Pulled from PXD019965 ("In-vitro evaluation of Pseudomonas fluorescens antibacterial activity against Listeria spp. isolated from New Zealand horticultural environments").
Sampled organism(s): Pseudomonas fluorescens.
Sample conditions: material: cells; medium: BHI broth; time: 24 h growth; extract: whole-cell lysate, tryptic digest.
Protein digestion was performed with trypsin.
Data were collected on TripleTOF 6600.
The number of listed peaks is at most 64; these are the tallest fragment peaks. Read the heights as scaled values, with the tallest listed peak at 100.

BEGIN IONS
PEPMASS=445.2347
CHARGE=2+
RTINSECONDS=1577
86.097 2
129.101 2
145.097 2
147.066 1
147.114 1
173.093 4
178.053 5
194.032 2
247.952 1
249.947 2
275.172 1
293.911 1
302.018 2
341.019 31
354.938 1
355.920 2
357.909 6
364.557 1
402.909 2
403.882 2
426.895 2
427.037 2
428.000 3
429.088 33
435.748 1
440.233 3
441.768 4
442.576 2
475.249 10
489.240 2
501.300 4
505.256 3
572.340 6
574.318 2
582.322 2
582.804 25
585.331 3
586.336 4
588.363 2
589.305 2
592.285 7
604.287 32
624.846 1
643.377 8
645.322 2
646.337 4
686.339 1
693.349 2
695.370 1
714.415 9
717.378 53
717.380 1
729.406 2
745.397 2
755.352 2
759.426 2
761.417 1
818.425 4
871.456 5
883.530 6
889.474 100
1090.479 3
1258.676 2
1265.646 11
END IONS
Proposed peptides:
  ATLEEAGAK: confident
Elemental formula: C37H64N10O15 | Intensity explained: 25% | Stretches of unproven order: E5-A6, G7-A8
Peak annotations: [(86.097, "imm L/I"), (129.101, "y1-H2O"), (145.097, "a2"), (147.114, "y1"), (173.093, "b2"), (275.172, "y3"), (475.249, "y5"), (604.287, "y6"), (717.378, "y7"), (818.425, "y8")]